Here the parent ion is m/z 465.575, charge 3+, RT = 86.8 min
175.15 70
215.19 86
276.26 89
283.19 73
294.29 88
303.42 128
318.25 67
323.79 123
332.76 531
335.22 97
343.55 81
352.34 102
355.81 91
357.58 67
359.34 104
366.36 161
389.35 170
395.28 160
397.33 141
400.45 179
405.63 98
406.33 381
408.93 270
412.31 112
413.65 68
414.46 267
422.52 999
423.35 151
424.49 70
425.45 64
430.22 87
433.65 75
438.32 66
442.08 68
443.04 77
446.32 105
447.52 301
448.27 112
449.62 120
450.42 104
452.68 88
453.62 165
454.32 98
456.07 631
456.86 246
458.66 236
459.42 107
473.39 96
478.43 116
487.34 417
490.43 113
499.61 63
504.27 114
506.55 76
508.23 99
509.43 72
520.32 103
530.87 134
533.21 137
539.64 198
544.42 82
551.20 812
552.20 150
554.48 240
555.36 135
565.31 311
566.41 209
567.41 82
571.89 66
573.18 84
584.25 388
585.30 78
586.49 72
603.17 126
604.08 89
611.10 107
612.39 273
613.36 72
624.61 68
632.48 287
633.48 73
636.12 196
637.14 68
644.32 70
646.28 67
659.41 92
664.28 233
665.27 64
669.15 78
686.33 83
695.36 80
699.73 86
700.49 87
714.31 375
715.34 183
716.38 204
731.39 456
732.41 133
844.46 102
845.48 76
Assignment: KLGDGLFLESC(cam)R
Reliability: 0.99
Molecular formula: C60H99N17O19S; Monoisotopic mass: 1393.7024 Da; Intensity explained: 34%; Backbone bonds with an ion: 6 of 11; Precursor neutral mass: 1393.703 Da; Peptide ends: one end was not made by the enzyme
Peak annotations:
422.52 b8++
551.20 y4+
332.76 y5++
731.39 b7+
487.34 b9++
584.25 b6+
406.33 y6++
664.28 y5+
366.36 b7++
552.20 y4+ isotope
533.21 y4-H2O+
530.87 b10++
732.41 b7+ isotope
844.46 b8+
335.22 y2+
585.30 b6+ isotope
175.15 y1+
646.28 y5-H2O+
665.27 y5+ isotope

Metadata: Sample: Magallana gigas. Conditions of this sample: material: gill mitochondria; extract: phosphoprotein-enriched mitochondrial proteins. Protein cleavage by trypsin. Fragment ions were generated by CID. Fragment masses are of low resolution, good to about 0.5 m/z.